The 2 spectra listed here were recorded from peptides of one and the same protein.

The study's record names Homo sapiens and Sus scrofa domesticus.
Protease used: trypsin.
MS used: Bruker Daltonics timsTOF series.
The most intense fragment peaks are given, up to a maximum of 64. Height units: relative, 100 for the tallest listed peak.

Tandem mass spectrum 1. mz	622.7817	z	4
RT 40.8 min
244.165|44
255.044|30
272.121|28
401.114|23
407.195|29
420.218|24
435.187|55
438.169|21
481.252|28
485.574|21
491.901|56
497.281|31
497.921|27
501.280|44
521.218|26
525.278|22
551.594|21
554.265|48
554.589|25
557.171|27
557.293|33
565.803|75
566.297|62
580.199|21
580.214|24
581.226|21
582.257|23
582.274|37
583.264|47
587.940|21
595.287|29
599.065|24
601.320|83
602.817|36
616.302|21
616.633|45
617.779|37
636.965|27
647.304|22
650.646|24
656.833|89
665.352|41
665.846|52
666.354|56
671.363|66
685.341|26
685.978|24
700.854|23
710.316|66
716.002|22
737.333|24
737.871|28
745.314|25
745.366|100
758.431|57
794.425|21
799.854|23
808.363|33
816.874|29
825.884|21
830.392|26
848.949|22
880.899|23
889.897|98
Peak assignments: 244.165 [y2 +PK]; 758.431 [y7]; 501.280 [y9^2+ +DK]; 565.803 [y10^2+ +E]; 601.320 [y11^2+ +A]; 665.352 [y12^2+ +Q]; 745.366 [y13^2+ +C[Carbamidomethyl]]; 889.897 [y15^2+ +EC[Carbamidomethyl]]; 737.333 [y19^3+]; 435.187 [b4]; 582.257 [b5 +F]; 710.316 [b6 +Q]; 557.293 [y10-NH3^2+]; 656.833 [y12-NH3^2+]; 816.874 [y14-NH3^2+]; 880.899 [y15-H2O^2+]; 407.195 [a4]; 554.265 [a5]
Sequence: YN[Deamidated]GVFQEC[Carbamidomethyl]C[Carbamidomethyl]QAEDKGAC[Carbamidomethyl]LLPK (high, 98%)

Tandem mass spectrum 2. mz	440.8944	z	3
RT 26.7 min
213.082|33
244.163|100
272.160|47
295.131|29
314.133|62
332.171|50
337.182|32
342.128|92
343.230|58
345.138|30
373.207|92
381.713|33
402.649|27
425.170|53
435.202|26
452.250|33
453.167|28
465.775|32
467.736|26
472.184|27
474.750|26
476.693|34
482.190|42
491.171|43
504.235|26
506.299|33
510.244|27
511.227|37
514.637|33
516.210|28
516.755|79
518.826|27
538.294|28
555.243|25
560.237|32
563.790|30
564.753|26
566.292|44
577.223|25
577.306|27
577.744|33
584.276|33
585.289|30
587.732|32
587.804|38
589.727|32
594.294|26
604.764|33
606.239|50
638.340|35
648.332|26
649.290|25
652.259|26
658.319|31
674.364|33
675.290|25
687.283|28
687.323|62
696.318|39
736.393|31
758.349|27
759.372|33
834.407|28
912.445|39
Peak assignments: 244.163 [y2 +PK]; 343.230 [y3 +V]; 506.299 [y4 +Y]; 736.393 [y6 +ET]; 272.160 [b3 +SAL]; 373.207 [b4 +T]; 585.289 [b6 +PD]; 516.755 [y9-NH3^2+]; 452.250 [b5-H2O]; 696.318 [b7-H2O]; 314.133 [internal-TPD]; 342.128 [internal-PDE]; 606.239 [internal-PDETY]
Sequence: SALTPDETYVPK (high, 99%)

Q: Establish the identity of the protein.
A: Albumin (ALB, P02769, Bos taurus).

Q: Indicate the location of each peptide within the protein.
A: YNGVFQECCQAEDKGACLLPK (184-204), SALTPDETYVPK (512-523).

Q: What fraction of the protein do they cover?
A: The covered part amounts to 33 of 607 residues (5%).